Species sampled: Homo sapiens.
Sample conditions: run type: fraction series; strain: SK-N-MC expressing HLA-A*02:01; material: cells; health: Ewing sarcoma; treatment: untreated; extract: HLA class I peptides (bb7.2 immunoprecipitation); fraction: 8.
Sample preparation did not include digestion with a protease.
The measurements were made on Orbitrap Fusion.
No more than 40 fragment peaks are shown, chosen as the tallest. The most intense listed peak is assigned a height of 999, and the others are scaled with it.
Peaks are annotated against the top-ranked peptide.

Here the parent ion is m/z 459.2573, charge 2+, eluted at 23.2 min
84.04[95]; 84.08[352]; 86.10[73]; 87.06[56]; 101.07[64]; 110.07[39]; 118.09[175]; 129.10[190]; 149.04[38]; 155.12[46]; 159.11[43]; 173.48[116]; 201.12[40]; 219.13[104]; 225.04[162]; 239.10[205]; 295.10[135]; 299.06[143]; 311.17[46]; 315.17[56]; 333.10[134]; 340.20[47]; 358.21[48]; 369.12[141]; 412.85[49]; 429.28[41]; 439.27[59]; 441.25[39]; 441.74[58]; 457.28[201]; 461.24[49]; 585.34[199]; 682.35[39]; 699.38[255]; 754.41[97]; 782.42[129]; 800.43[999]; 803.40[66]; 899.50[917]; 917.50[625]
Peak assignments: {"imm(Q-NH3)": 84.04, "imm(K-NH3)": 84.08, "imm(N)": 87.06, "imm(Q)": 101.07, "y1": 118.09, "y2-H2O": 201.12, "y2": 219.13, "y3-H2O": 315.17, "b4-H2O": 340.20, "b4": 358.21, "a5": 429.28, "b5-H2O": 439.27, "b5": 457.28, "y4": 461.24, "b6": 585.34, "b7-NH3": 682.35, "b7": 699.38, "b8-H2O": 782.42, "b8": 800.43, "precursor": 917.50}
ID: KAASVQNTV
P(correct): 0.99
Not ruled out: none found
Modifications: none
Molecular formula: C38H68N12O14
Error: +2.5 ppm
Share of listed intensity explained: 57%
Backbone bonds with an ion: 5 of 8
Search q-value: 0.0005
Protein: Sentrin-specific protease 7 (SENP7, Q9BQF6)
Protein positions: 942-950